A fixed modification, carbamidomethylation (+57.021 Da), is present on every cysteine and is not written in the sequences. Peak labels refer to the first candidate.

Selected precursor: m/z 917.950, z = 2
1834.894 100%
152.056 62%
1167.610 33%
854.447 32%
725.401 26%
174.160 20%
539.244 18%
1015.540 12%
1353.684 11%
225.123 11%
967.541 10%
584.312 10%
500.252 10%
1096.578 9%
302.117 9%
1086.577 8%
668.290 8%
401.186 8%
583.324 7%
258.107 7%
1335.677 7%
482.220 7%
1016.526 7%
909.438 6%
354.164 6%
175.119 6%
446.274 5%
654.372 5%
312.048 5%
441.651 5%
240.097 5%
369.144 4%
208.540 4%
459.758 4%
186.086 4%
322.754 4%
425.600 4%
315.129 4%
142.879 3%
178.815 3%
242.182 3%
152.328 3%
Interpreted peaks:
175.119	y1 +R
446.274	y4 +TVA
583.324	y5 +H
654.372	y6 +A
725.401	y7 +A
854.447	y8 +E
967.541	y9 +L
1096.578	y10 +E
1167.610	y11 +A
584.312	y11^2
1353.684	y13 +GE
225.123	b2 +[Gln->pyro-Glu]-QI
354.164	b3 +E
482.220	b4 +Q
539.244	b5 +G
668.290	b6 +E
1335.677	y13-H2O
909.438	p-NH3^2
1834.894	p
186.086	int QG
240.097	int EQ-H2O
258.107	int EQ
315.129	int EQG
Sequence: [Gln->pyro-Glu]-QIEQGEAELEAAHTVAR
Confidence: firm
Chemical formula: C77H123N23O29
Matched intensity: 65%
Bonds covered: 13 of 16
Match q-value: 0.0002
Source protein: Vitellogenin-6 (vit-6, P18948)
Residues: 360-376
Precursor neutral mass: 1833.885 Da

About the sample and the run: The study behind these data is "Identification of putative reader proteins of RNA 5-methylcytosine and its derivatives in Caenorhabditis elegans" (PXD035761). Material from Caenorhabditis elegans was analysed. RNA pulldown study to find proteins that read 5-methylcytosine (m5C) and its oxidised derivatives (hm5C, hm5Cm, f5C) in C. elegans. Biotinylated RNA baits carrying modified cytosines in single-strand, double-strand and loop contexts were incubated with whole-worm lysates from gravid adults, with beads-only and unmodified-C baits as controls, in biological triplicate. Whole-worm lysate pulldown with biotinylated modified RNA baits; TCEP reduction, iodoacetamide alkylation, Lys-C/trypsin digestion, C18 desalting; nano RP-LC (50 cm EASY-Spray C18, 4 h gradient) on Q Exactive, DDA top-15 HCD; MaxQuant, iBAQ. Recorded for this sample: material: whole worm lysate, RNA bait pulldown; time: gravid adult; medium: NGM plates with E. coli HB101. Proteins were digested with trypsin. The measurements were made on Q Exactive. Multiply charged fragments may be listed at their singly charged m/z, since the data were charge-deconvoluted.